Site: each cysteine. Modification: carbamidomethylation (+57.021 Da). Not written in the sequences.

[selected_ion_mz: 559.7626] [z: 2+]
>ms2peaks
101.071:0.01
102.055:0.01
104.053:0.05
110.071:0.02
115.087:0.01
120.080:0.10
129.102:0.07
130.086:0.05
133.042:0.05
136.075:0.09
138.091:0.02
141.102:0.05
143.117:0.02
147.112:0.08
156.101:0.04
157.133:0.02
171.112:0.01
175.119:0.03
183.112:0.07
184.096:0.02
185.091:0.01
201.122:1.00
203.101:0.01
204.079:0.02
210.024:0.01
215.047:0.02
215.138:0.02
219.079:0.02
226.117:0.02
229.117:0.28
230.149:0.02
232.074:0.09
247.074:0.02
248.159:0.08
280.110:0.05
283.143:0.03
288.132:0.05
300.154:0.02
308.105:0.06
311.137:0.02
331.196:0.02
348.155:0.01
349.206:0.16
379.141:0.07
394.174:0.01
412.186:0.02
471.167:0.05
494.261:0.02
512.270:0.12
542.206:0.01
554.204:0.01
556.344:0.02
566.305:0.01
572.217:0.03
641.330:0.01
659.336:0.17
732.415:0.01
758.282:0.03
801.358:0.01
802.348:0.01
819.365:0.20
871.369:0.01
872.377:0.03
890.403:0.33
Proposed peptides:
- DLACFYTTK [99%]
Mods: only the fixed ones
Calculated mass: 1117.5114 Da
Mass error: -0.7 ppm
Intensity explained: 84%
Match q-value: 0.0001
Taxon: Homo sapiens
Neutral mass: 1117.511 Da
Annotated peaks:
147.112  y1
248.159  y2
349.206  y3
512.270  y4
659.336  y5
819.365  y6
890.403  y7
229.117  b2
300.154  b3
871.369  b7
129.102  y1-H2O
130.086  y1-NH3
230.149  y2-H2O
331.196  y3-H2O
494.261  y4-H2O
641.330  y5-H2O
801.358  y6-H2O
802.348  y6-NH3
201.122  a2
185.091  TT-H2O internal
203.101  TT internal
204.079  AC-CO internal
232.074  AC internal
280.110  CF-CO internal
283.143  FY-CO internal
308.105  CF internal
311.137  FY internal
379.141  ACF internal
394.174  FYT-H2O internal
412.186  FYT internal
471.167  CFY internal
542.206  ACFY internal
572.217  CFYT internal
120.080  F immonium
133.042  C(cam) immonium
136.075  Y immonium

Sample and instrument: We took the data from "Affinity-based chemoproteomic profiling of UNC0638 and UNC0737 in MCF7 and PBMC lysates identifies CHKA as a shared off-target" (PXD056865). The sample analysed here came from Homo sapiens. The digestion used trypsin. MS/MS acquired on Q Exactive. Peaks come from MaxQuant's processed lists, in which most multiply charged fragments are given as 1+.